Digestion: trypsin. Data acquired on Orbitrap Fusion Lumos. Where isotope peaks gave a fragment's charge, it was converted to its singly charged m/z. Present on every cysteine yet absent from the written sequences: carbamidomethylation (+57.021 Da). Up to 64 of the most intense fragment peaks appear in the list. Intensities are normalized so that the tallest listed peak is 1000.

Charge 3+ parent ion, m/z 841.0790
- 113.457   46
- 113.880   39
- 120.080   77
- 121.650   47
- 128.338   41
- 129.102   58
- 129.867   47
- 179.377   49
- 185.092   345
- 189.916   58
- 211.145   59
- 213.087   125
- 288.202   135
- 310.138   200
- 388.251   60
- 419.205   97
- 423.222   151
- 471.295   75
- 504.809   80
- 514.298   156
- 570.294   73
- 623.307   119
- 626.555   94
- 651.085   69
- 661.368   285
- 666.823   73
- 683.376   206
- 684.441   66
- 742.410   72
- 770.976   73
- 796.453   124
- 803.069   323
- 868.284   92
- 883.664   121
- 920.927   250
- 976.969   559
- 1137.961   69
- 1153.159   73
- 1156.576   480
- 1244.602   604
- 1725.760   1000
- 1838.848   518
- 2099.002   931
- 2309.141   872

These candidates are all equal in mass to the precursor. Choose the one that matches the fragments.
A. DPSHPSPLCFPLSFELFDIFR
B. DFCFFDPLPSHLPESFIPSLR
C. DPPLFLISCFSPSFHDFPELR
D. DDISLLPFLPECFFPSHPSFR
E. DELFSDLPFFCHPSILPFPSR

DPPLFLISCFSPSFHDFPELR, listed as C. Tally of matched b and y ions: 2 for A, 1 for B, 14 for C, 0 for D and 0 for E.

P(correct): 99%
Ions assigned:
immonium F	120.080
a2	185.092
PL internal	211.145
b2	213.087
y2	288.202
b3	310.138
b4	423.222
PLFL internal	471.295
y4	514.298
b5	570.294
y5	661.368
b6	683.376
b7	796.453
y10	1244.602
y14	1725.760
y15	1838.848
y17	2099.002
y19	2309.141